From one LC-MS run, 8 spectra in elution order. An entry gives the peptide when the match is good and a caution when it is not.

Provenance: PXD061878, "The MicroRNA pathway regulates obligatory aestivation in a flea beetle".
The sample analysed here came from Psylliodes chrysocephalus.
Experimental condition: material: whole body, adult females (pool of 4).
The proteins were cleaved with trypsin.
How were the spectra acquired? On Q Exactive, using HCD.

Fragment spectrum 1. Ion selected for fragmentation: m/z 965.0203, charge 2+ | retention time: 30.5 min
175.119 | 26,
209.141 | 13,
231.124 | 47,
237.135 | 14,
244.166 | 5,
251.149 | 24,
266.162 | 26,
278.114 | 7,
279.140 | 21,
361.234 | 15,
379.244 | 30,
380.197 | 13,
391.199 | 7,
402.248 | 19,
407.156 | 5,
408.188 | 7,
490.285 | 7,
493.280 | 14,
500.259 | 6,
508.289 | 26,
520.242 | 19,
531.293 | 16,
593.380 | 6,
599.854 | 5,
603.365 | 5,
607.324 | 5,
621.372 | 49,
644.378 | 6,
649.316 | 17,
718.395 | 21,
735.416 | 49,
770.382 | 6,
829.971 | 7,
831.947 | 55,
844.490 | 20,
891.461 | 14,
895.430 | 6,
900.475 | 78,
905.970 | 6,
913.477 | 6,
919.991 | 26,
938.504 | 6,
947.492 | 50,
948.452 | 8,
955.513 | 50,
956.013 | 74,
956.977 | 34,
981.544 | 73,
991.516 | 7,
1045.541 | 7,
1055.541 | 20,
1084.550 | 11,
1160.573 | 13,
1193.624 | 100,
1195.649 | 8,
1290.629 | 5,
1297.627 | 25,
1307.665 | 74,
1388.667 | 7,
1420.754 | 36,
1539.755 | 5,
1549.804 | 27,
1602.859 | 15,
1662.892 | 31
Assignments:
175.119  y1 +R
402.248  y3 +NL
531.293  y4 +E
644.378  y5 +I
844.490  y7 +SI
981.544  y8 +H
1193.624  y10 +PD
1307.665  y11 +N
1420.754  y12 +I
1549.804  y13 +E
1662.892  y14 +L
831.947  y14++
900.475  y15++ +H
266.162  b2 +KH
379.244  b3 +L
508.289  b4 +E
621.372  b5 +I
735.416  b6 +N
947.492  b8 +PD
1084.550  b9 +H
1290.629  y11-NH3
891.461  y15-H2O++
361.234  b3-H2O
490.285  b4-H2O
603.365  b5-H2O
718.395  b6-NH3
593.380  a5
955.513  p-H2O++
956.013  p-NH3++
251.149  internal-HL
493.280  internal-HLEI
Shortlist:
* KHLEINPDHSIIENLR at M+1 (prob. 99%)
Share of listed intensity explained: 72%; Bond coverage: 12 of 15; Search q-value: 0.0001; Protein match: Heat shock protein 83 (PSYICH_LOCUS6108, A0A9P0GD21)

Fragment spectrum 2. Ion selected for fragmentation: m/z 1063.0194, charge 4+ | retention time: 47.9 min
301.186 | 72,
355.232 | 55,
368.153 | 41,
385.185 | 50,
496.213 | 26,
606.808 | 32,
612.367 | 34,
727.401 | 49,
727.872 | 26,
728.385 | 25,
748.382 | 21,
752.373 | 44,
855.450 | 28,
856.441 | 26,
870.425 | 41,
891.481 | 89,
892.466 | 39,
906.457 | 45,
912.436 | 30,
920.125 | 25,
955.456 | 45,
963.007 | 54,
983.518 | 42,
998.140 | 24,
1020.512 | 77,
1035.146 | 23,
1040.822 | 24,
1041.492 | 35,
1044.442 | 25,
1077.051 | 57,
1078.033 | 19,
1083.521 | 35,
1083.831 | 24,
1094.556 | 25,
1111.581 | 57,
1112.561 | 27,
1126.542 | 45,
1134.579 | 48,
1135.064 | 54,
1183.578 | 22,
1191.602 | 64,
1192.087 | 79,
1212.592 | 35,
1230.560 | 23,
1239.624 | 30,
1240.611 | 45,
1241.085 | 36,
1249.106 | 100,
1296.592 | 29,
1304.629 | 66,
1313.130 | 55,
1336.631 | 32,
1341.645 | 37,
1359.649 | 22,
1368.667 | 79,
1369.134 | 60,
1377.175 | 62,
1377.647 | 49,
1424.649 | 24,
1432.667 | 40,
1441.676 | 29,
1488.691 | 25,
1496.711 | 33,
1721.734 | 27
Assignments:
301.186  y3 +PGK
891.481  y8
1212.592  y11 +TGY
606.808  y11++
1341.645  y12 +E
727.872  y13++ +I
906.457  y16++ +TQQ
963.007  y17++ +L
1020.512  y18++ +D
1077.051  y19++ +L
1134.579  y20++ +D
1191.602  y21++ +N
1249.106  y22++ +D
1313.130  y23++ +Q
1377.175  y24++ +Q
355.232  b3 +LQL
612.367  b6 +GSL
727.401  b7 +D
855.450  b8 +Q
983.518  b9 +Q
1111.581  b10 +Q
1239.624  b11 +Q
1240.611  y22-NH3++
1304.629  y23-NH3++
1368.667  y24-NH3++
1432.667  y25-NH3++
1496.711  y26-NH3++
1094.556  b10-NH3
385.185  internal-QQQ
Shortlist:
* LQLGSLDQQQQQQQQDNDLDLTQQIETGYPNHNKPGK at M+1 (prob. 75%)
* LQLGSLDQQQ(deam)QQQQQDNDLDLTQQIETGYPNHNKPGK (prob. 10%)
* LQLGSLDQQQQQQQ(deam)QDNDLDLTQQIETGYPNHNKPGK (prob. 5%)
Protein match: Uncharacterized protein (PSYICH_LOCUS3281, A0A9P0CEZ3)

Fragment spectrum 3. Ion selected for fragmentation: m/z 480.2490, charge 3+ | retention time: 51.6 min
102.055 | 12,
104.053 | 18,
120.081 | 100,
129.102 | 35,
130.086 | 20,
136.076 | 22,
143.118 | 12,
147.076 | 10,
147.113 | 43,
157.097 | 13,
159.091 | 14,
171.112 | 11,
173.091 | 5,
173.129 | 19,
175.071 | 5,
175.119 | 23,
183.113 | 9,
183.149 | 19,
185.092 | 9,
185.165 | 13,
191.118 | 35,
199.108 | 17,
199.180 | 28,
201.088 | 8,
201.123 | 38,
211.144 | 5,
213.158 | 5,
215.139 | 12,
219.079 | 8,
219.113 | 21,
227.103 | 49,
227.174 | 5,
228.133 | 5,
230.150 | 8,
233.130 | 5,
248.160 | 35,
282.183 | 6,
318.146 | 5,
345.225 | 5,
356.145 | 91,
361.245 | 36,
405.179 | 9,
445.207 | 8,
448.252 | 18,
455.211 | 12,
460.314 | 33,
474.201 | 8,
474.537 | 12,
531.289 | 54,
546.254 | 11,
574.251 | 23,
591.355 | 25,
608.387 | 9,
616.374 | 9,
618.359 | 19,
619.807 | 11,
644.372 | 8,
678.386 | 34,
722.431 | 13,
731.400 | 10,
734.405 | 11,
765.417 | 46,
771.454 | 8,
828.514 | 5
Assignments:
147.113  y1 +K
248.160  y2 +T
361.245  y3 +L
460.314  y4 +V
591.355  y5 +M
678.386  y6 +S
765.417  y7 +S
219.113  b2 +FA
445.207  b4 +PE
574.251  b5 +E
129.102  y1-H2O
130.086  y1-NH3
230.150  y2-H2O
191.118  a2
546.254  a5
318.146  internal-SMV
356.145  internal-PEE
405.179  internal-VSSM
455.211  internal-PEEV
102.055  immonium E
104.053  immonium M
120.081  immonium F
Shortlist:
* FAPEEVSSMVLTK at M+1 (prob. 99%)
Share of listed intensity explained: 53%; Bond coverage: 10 of 12; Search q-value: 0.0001; Protein match: Heat shock protein 70 (PSYICH_LOCUS95, A0A9P0CH00)

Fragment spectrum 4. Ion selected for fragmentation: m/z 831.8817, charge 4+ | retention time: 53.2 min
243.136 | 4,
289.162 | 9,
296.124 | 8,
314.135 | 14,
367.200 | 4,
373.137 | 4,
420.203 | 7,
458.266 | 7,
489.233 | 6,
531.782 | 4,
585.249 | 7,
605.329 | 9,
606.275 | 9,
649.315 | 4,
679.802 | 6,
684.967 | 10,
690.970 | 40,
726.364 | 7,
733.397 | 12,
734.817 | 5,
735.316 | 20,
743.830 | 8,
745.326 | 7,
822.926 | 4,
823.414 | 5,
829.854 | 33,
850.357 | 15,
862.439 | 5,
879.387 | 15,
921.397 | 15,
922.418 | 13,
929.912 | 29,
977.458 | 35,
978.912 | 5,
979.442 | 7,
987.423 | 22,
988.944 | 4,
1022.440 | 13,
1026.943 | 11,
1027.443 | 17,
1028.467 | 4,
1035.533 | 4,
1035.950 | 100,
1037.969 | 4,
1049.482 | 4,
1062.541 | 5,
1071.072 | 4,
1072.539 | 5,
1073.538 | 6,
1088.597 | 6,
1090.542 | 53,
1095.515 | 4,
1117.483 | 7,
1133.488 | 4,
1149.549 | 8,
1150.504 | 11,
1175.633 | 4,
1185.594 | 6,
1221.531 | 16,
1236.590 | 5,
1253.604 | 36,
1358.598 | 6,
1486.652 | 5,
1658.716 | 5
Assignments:
289.162  y3 +GGR
420.203  y4 +M
606.275  y5 +W
735.316  y6 +E
850.357  y7 +D
921.397  y8 +A
1022.440  y9 +T
1150.504  y10 +Q
1221.531  y11 +A
1358.598  y12 +H
679.802  y12++
1486.652  y13 +Q
743.830  y13++
1658.716  y15 +GD
829.854  y15++
879.387  y16++ +V
929.912  y17++ +T
987.423  y18++ +D
1035.950  y19++ +P
690.970  y19+++
1117.483  y20++ +Y
745.326  y20+++
458.266  b4
605.329  b5 +F
733.397  b6 +Q
367.200  b6++
862.439  b7 +E
977.458  b8 +D
489.233  b8++
1090.542  b9 +L
1253.604  b10 +Y
734.817  y13-H2O++
978.912  y18-NH3++
1026.943  y19-H2O++
1027.443  y19-NH3++
1072.539  b9-H2O
1236.590  b10-NH3
1062.541  a9
243.136  internal-EL
296.124  internal-PDT-H2O
314.135  internal-PDT
373.137  internal-QED
585.249  internal-PDTVGD
1073.538  b9-H2O isotope
Shortlist:
* KSELFQEDLYPDTVGDQHAQTADEWMGGR at M+1 (prob. 99%)
Share of listed intensity explained: 86%; Bond coverage: 22 of 28; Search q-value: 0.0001; Protein match: Coronin (PSYICH_LOCUS3193, A0A9P0CIT1)

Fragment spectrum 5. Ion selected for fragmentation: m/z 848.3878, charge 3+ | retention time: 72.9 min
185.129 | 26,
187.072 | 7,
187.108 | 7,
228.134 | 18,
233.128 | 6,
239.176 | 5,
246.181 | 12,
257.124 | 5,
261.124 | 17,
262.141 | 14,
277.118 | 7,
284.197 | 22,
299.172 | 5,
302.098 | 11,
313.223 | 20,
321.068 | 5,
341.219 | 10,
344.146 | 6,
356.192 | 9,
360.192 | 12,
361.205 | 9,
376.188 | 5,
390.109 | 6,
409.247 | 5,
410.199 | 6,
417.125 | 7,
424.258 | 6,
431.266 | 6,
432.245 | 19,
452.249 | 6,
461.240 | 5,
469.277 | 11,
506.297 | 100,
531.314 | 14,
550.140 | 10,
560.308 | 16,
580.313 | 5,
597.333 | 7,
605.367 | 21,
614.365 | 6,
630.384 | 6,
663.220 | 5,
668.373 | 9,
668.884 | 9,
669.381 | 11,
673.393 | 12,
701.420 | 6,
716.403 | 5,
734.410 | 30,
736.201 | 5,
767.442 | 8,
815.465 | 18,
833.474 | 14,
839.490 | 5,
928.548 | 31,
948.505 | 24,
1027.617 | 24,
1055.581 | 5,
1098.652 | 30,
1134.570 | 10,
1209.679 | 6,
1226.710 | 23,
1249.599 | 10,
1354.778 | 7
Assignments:
246.181  y2 +VK
409.247  y3 +Y
506.297  y4 +P
605.367  y5 +V
734.410  y6 +E
833.474  y7 +V
948.505  y8 +D
1134.570  y10 +GE
1249.599  y11 +D
185.129  b2 +AL
284.197  b3 +V
431.266  b4 +F
560.308  b5 +E
673.393  b6 +L
716.403  y6-H2O
815.465  y7-H2O
187.072  internal-DA
233.128  internal-PY-CO
261.124  internal-PY
277.118  internal-FE
302.098  internal-DAD
321.068  internal-C(cam)C(cam)
344.146  internal-EDV
360.192  internal-VPY
376.188  internal-VFE
390.109  internal-C(cam)ND
417.125  internal-DGED
550.140  internal-C(cam)C(cam)ND
Shortlist:
* ALVFELC(cam)C(cam)NDADGEDVEVPYVK at M+1 (prob. 95%)
Share of listed intensity explained: 53%; Bond coverage: 14 of 21; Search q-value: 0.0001; Protein match: E1 ubiquitin-activating enzyme (PSYICH_LOCUS677, A0A9P0CED6)

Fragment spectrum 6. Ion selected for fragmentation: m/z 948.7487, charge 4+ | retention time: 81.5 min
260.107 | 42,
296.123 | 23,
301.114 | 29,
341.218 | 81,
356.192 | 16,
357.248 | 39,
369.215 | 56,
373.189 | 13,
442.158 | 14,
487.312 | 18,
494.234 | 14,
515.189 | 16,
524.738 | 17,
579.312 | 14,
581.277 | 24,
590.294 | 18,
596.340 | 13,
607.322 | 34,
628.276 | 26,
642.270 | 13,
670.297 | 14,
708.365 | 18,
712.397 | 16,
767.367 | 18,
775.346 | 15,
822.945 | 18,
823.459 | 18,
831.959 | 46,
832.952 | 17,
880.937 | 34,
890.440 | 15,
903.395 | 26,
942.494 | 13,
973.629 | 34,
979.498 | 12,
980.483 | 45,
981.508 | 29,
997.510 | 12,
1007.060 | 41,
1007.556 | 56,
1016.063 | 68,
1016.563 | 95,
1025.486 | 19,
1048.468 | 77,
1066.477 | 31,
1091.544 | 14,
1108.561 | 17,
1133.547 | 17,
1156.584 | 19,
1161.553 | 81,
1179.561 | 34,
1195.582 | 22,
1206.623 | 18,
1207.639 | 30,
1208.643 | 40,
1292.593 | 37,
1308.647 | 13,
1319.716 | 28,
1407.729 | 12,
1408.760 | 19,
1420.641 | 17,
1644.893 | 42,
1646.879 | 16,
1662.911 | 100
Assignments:
357.248  y3 +PIK
1319.716  y11
1662.911  y14 +PFV
831.959  y14++
1016.063  y18++
494.234  b4
607.322  b5 +L
708.365  b6 +T
1066.477  b9 +DDQ
1179.561  b10 +I
590.294  b10++
980.483  b17++
1644.893  y14-H2O
822.945  y14-H2O++
1007.060  y18-H2O++
1007.556  y18-NH3++
1048.468  b9-H2O
524.738  b9-H2O++
1161.553  b10-H2O
581.277  b10-H2O++
1292.593  b11-H2O
1420.641  b12-H2O
767.367  b13-H2O++
260.107  internal-MQ
369.215  internal-LPTG
373.189  internal-QIM
1016.563  y18++ isotope
Shortlist:
* HLDQLTDDQIMQLN(-nh3)LPTGIPFVYTLDDNLKPIK (prob. 30%)
* HLDQLTDDQIMQ(-nh3)LNLPTGIPFVYTLDDNLKPIK (prob. 10%)

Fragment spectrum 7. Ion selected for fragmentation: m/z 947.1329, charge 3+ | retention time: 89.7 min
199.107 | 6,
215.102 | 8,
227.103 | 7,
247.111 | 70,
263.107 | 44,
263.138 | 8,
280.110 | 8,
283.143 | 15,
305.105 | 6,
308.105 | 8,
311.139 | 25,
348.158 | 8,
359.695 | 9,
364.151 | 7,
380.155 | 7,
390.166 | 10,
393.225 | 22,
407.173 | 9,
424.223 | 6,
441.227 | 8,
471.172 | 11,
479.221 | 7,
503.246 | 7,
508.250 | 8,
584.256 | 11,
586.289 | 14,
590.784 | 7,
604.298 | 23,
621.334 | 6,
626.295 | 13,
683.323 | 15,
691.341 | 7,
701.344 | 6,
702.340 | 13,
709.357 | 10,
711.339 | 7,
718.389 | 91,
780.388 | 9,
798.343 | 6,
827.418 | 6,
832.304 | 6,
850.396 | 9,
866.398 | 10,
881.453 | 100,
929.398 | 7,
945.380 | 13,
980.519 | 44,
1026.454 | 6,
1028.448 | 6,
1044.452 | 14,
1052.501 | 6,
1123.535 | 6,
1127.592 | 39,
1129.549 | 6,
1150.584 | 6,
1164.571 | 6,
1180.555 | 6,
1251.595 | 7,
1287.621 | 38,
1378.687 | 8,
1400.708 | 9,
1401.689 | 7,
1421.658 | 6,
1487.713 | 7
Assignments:
393.225  y3 +FAR
508.250  y4 +D
621.334  y5 +L
718.389  y6 +P
359.695  y6++
881.453  y7 +Y
441.227  y7++
980.519  y8 +V
1127.592  y9 +F
1287.621  y10 +C(cam)
1400.708  y11 +L
1487.713  y12 +S
311.139  b2 +YF
424.223  b3 +L
709.357  b6 +GN(deam)L
780.388  b7 +A
1052.501  b11
1123.535  b12 +A
1180.555  b13 +G
1251.595  b14 +A
604.298  y5-NH3
691.341  b6-H2O
850.396  b8-NH3
1421.658  b16-H2O
283.143  a2
263.138  internal-VY
280.110  internal-C(cam)F-CO
308.105  internal-C(cam)F
407.173  internal-C(cam)FV
Shortlist:
* YFLGN(deam)LASGGAAGATSLC(cam)FVYPLDFAR (prob. 95%)
Share of listed intensity explained: 58%; Bond coverage: 18 of 26; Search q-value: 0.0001; Protein match: ADP/ATP translocase (PSYICH_LOCUS1589, A0A9P0G7R3)

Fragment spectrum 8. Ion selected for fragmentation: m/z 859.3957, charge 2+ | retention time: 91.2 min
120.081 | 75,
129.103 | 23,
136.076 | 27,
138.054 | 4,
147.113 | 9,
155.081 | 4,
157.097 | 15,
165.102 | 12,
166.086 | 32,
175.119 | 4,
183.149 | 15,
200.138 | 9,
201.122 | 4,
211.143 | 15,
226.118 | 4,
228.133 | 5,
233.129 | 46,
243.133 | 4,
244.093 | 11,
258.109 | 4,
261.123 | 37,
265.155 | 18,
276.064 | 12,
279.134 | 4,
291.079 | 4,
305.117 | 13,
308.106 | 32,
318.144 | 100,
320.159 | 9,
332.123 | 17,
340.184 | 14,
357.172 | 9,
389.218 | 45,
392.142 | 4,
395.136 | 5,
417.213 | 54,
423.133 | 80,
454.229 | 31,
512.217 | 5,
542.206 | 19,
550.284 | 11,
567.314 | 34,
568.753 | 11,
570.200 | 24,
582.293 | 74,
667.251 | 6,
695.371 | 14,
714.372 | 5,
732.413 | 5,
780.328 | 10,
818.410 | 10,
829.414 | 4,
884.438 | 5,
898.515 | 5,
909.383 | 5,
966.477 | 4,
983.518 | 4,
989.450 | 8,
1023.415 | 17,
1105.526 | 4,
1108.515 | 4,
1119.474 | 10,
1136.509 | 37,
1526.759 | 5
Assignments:
166.086  y1 +F
265.155  y2 +V
582.293  y5 +PYG
695.371  y6 +L
308.106  b2 +FC(cam)
423.133  b3 +D
570.200  b4 +F
667.251  b5 +P
780.328  b6 +I
909.383  b7 +E
1023.415  b8 +N
1136.509  b9 +L
1119.474  b9-NH3
395.136  a3
542.206  a4
1108.515  a9
129.103  internal-GV-CO
157.097  internal-GV
183.149  internal-PI-CO
200.138  internal-NL-CO
211.143  internal-PI
228.133  internal-NL
233.129  internal-PY-CO
243.133  internal-IE
244.093  internal-EN
261.123  internal-PY
276.064  internal-C(cam)D
318.144  internal-PYG
320.159  internal-YGV
340.184  internal-PIE
417.213  internal-PYGV
454.229  internal-PIEN
567.314  internal-PIENL
120.081  immonium F
136.076  immonium Y
Shortlist:
* FC(cam)DFPIENLPYGVF (prob. 99%)
Share of listed intensity explained: 80%; Bond coverage: 10 of 13; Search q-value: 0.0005; Protein match: Fumarylacetoacetase (PSYICH_LOCUS9502, A0A9P0GG31); Specificity: one end was not made by the enzyme